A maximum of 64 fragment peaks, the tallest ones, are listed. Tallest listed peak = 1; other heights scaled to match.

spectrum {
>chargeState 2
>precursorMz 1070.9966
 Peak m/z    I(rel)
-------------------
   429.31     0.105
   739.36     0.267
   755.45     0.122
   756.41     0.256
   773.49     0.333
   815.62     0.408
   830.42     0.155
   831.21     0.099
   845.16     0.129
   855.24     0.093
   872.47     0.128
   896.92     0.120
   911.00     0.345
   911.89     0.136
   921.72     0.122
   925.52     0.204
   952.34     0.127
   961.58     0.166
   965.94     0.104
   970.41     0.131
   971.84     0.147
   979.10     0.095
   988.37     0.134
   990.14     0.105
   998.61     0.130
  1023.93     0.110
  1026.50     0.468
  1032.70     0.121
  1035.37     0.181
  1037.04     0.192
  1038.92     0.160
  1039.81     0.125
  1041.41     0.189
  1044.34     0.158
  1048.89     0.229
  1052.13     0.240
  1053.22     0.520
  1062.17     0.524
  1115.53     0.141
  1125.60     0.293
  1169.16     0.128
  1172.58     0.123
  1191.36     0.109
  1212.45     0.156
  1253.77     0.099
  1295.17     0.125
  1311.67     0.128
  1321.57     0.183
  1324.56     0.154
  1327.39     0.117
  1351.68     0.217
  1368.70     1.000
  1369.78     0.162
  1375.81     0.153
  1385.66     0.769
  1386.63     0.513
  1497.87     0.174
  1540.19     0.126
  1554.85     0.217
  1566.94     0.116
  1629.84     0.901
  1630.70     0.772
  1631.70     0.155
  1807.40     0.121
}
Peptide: QYGYPFPYVYDESQSVAK
Reliability: strong, 90%
Modifications: none; Chemical formula: C101H137N21O31; Monoisotopic mass: 2139.9789 Da; Matched intensity: 47%; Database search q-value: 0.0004; Source protein: Thioredoxin domain-containing protein (KP509_36G009200, A0A8T2QAN1); Precursor neutral mass: 2139.979 Da; Stretches of unproven order: Q1-Y2, P5-F6, P7-Y8, Y10-K18
Peak assignments: b6-17 at 739.36; b6 at 756.41; y14(2+) at 815.62; y15(2+) at 896.92; y16(2+) at 925.52; y9 at 1026.50; precursor-18(2+) at 1062.17; b9 at 1115.53; y10 at 1125.60; y12-17 at 1368.70; y12-17+i at 1369.78; y12 at 1385.66; y12+i at 1386.63; y14 at 1629.84; y14+i at 1630.70

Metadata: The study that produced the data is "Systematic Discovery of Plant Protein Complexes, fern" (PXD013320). Sample species: Ceratopteris richardii. Sample conditions: run type: fraction series; material: frond extract; extract: native extract, size exclusion chromatography. Proteolysis was carried out with trypsin. MS used: Orbitrap Fusion. The fragment scans are low resolution (about ±0.5 m/z).